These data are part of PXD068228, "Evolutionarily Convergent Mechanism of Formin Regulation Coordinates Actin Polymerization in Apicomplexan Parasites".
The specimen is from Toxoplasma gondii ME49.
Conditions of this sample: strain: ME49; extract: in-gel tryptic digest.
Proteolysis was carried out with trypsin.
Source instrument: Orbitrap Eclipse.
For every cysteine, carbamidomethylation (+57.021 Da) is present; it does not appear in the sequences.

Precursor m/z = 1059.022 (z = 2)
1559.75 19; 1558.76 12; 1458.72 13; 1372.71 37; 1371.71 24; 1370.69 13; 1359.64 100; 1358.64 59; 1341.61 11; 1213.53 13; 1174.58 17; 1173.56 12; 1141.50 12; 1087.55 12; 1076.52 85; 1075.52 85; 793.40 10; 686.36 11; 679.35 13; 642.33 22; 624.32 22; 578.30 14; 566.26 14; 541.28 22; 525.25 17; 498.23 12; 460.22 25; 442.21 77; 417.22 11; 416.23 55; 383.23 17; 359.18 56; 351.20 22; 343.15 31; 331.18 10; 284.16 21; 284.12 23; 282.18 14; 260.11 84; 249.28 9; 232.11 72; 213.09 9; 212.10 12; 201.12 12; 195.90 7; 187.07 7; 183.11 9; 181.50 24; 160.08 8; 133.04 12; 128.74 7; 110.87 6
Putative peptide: CVVTVTVPADPNANTCTVAK, 90%
Calculated monoisotopic mass: 2116.0293 Da
Intensity explained: 59%
Bonds covered: 9 of 19
Organism: Toxoplasma gondii
Neutral mass: 2116.029 Da
Residues the ladder does not order: C1-V2, T6-V7, P8-D10, P11-A13, C16-K20
Marked peaks: a1 = 133.04, AD internal = 187.07, y2-17 = 201.12, PN internal = 212.10, DP internal = 213.09, a2 = 232.11, b2 = 260.11, PAD internal = 284.12, a3 = 331.18, b3 = 359.18, b4-18 = 442.21, b4 = 460.22, PNANT internal = 498.23, b5-18 = 541.28, PADPNA internal = 566.26, y5 = 578.30, b6-18 = 642.33, y6 = 679.35, y7 = 793.40, y10 = 1075.52, y10+i = 1076.52, y13-17 = 1341.61, y13 = 1358.64, y15 = 1558.76, y15+i = 1559.75